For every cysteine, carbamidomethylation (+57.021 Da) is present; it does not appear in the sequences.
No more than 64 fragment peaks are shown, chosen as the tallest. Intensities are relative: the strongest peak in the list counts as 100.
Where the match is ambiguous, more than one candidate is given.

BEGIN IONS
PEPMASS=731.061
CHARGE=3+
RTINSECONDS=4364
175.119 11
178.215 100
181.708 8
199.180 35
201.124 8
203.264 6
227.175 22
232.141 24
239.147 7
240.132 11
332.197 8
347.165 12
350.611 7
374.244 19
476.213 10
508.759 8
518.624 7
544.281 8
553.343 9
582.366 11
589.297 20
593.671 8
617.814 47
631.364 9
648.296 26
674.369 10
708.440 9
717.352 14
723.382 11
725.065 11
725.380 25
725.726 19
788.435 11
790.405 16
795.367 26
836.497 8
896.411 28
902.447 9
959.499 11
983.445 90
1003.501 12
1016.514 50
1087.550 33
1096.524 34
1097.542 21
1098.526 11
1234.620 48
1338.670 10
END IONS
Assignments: 175.12 [y1] | 648.30 [y5] | 795.37 [y6] | 896.41 [y7] | 983.45 [y8] | 1096.52 [y9] | 1338.67 [y10] | 790.41 [y12++] | 959.50 [y15-NH3++] | 239.15 [b2-H2O] | 240.13 [b2-NH3] | 836.50 [b7-NH3] | 725.07 [precursor-H2O+++] | 725.38 [precursor-NH3+++]
Proposed peptides:
1) QKELLLQK(gg)LSTFEETNR 99%
Intensity explained: 33%
Cleavages seen: 8 of 16
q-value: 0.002
Protein match: Outer dense fiber protein 2 (ODF2, Q5BJF6)
Position in protein: 252-268
Neutral mass: 2190.161 Da

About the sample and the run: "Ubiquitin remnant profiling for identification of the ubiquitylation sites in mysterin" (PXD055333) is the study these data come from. Organism(s): Homo sapiens. Experimental condition: strain: HEK293T; material: cells; genotype: mysterin wild type overexpression; extract: K-ε-GG ubiquitin remnant peptide enrichment. The peptides result from digestion with trypsin. Fragmentation: HCD; instrument: Orbitrap Fusion Lumos.